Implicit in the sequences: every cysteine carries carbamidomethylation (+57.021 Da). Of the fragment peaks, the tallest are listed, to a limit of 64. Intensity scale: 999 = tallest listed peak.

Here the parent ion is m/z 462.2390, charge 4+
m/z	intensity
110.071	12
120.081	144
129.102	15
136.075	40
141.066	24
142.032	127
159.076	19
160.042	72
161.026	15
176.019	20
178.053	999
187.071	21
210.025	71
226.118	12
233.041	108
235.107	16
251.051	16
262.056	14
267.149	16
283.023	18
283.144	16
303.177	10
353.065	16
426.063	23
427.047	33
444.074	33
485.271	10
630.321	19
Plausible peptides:
* FSQTEANVLHESVKEK, about even
Measured neutral mass: 1844.927 Da
Labelled peaks: 120.081 = imm. F; 235.107 = b2; 129.102 = y1-H2O; 110.071 = imm. H; 485.271 = y8²⁺

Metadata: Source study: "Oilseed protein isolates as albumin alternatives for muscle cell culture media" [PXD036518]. Digest: trypsin. Spectra from Orbitrap Exploris 480, fragmentation method HCD.